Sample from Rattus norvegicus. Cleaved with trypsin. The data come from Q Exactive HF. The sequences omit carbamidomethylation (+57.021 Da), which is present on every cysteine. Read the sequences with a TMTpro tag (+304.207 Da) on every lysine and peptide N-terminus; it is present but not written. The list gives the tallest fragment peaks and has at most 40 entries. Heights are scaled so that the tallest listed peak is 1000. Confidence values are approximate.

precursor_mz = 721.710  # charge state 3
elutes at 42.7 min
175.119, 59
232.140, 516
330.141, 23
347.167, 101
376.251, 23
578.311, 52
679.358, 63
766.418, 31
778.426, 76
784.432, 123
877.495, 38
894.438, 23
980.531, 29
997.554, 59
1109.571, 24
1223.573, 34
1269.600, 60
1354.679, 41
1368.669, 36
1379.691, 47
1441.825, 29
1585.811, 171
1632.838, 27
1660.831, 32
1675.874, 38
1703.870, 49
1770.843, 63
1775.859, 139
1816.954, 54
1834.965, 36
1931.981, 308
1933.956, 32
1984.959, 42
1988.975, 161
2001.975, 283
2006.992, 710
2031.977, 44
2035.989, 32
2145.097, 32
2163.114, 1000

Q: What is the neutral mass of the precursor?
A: 2162.108 Da, obtained as 3 × (m/z − 1.00728).

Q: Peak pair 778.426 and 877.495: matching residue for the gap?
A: The residue matching the gap of 99.069 is valine (V), residue mass 99.068.

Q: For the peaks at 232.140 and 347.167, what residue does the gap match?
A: The residue mass of asparagine (N) with deamidation is 115.027, which matches the gap of 115.027.

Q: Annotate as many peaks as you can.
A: y1 +R (175.119); y2 +G (232.140); y3 +N[+0.9840] (347.167); y7 (784.432); y9 +GR (997.554); y14 (1585.811); y16^2+ +SD (894.438); b1 +A (376.251); b3 +SD (578.311); b4 +T (679.358); b5 +V (778.426); b6 +V (877.495); b10 (1379.691); b13 +PQV (1703.870); b14 +L (1816.954); b15 +N[+0.9840] (1931.981); y3-NH3 (330.141); y9-NH3 (980.531); y10-NH3 (1109.571); y11-NH3 (1269.600); y12-NH3 (1368.669); y16-NH3 (1770.843); a13 (1675.874); prec (2163.114)

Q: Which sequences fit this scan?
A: ASDTVVCEGRPQVLN[+0.9840]GR (0.99)

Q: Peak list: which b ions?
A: b1, b3, b4, b5, b6, b10, b13, b14 and b15.

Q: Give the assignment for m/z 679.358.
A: m/z 679.358 is due to b4, that is, the first 4 residues (ASDT), charge 1+.